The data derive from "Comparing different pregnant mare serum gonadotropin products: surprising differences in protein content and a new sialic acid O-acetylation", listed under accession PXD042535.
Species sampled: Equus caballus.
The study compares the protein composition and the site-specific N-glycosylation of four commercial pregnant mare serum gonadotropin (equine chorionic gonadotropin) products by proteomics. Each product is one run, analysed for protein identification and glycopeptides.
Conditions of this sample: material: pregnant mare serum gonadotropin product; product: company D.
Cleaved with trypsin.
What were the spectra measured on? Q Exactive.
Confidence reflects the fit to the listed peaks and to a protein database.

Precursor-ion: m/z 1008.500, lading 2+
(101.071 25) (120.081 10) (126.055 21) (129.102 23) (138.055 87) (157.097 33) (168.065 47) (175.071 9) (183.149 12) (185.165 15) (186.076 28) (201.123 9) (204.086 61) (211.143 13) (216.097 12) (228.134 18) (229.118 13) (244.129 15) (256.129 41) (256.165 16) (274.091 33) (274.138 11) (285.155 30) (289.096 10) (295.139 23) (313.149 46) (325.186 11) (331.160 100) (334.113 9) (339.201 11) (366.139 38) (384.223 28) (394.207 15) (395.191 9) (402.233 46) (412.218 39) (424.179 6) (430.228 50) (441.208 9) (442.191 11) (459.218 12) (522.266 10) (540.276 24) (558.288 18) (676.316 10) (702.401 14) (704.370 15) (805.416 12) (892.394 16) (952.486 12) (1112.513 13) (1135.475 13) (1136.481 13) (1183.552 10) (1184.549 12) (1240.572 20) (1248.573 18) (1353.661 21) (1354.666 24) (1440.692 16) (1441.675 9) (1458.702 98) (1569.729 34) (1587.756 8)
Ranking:
1. SSVGVQPILNEHTFC[Carbamidomethyl]AGLS - 90%
Formula: C87H138N24O29S
Share of listed intensity explained: 52%
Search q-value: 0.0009
Protein: Haptoglobin (LOC100067869, F6XWM5)
Residues: 286-304
Termini: one end was not made by the enzyme
Ion assignments: 101.071 = imm. Q, 120.081 = imm. F, 175.071 = b2, 201.123 = y2-H2O, 244.129 = internal SVG, 256.129 = b3-H2O, 256.165 = internal VGV, 274.138 = b3, 285.155 = internal GVQ, 289.096 = internal C[Carbamidomethyl]AG, 313.149 = b4-H2O, 325.186 = internal VQP, 331.160 = b4, 339.201 = internal QPI, 384.223 = internal VGVQ, 402.233 = a5, 412.218 = b5-H2O, 430.228 = b5, 540.276 = b6-H2O, 558.288 = b6, 704.370 = internal PILNEH, 892.394 = y8, 1135.475 = y10, 1136.481 = y10 M+1, 1248.573 = y11, 1440.692 = y13-H2O, 1441.675 = y13-NH3, 1458.702 = y13, 1569.729 = y14-NH3